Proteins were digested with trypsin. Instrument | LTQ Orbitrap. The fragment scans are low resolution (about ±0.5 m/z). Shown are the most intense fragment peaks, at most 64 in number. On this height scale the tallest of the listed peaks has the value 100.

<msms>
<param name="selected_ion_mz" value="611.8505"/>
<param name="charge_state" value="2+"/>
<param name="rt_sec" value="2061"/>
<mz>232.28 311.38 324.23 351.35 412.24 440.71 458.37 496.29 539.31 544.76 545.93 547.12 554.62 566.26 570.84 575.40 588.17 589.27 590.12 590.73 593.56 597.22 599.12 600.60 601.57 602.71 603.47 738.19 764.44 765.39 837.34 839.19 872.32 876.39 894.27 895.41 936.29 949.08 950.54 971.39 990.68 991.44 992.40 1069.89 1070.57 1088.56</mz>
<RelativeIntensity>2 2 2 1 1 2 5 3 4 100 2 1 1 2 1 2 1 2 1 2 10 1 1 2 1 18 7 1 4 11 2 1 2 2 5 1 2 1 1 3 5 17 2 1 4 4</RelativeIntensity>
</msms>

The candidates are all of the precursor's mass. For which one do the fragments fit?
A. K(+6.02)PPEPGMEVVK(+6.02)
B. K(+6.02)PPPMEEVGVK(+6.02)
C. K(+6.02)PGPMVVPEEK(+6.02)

Option: A; peptide: K(+6.02)PPEPGMEVVK(+6.02). The matched b and y ions number 12 for A, 8 for B and 7 for C.

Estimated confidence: 99%
Ion assignments:
- b3-H2O, 311.38
- b4, 458.37
- y9^2, 496.29
- y10^2, 544.76
- prec-H2O^2, 602.71
- y7, 765.39
- b8, 872.32
- y8-H2O, 876.39
- y8, 894.27
- y8 iso1, 895.41
- b9, 971.39
- y9, 991.44
- y9 iso1, 992.40
- y10, 1088.56